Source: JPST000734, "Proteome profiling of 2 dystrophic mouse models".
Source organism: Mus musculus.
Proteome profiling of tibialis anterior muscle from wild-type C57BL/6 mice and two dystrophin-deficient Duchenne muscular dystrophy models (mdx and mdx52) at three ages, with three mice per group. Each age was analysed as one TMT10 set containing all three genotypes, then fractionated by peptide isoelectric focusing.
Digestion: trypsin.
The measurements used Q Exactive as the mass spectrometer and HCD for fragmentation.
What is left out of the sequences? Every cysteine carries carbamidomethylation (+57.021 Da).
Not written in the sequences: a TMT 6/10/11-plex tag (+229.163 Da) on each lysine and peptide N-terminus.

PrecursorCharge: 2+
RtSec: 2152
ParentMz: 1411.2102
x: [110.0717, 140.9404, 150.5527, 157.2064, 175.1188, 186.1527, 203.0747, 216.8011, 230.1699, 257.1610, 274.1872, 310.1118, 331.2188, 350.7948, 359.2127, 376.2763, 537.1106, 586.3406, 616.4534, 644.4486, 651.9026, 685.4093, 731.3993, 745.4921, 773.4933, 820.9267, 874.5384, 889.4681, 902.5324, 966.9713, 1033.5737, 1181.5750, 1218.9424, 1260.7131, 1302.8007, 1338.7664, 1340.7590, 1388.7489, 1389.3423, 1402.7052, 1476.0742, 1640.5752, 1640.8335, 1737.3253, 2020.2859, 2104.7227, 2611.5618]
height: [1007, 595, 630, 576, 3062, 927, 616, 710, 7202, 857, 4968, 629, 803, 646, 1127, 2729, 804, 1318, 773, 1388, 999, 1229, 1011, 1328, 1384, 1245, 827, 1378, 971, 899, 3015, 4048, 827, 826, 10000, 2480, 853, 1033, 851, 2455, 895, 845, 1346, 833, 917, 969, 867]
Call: GKEEMLNQHDYESASLQEVR (99%)
Chemical formula: C114[13C]8H195N31[15N]2O41S; Precursor error: -2.1 ppm; Intensity explained: 54%; Cleavages seen: 11 of 19; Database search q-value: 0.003; Species: Mus musculus; Measured neutral mass: 2820.406 Da; Residues the ladder does not order: G1-K2, L6-N7, H9-D10, Y11-E12, S13-A14, S15-E18
Assignments: y1 at 175.1188, y2 at 274.1872, y6 at 731.3993, y8 at 889.4681, y10 at 1181.5750, b2 at 644.4486, b3 at 773.4933, b4 at 902.5324, b5 at 1033.5737, b7 at 1260.7131, b8 at 1388.7489, b10 at 1640.8335, b10(2+) at 820.9267, b12(2+) at 966.9713, y2-NH3 at 257.1610, a2 at 616.4534, a3 at 745.4921, a4 at 874.5384, parent-NH3(2+) at 1402.7052, Imm-H at 110.0717, whole tag at 230.1699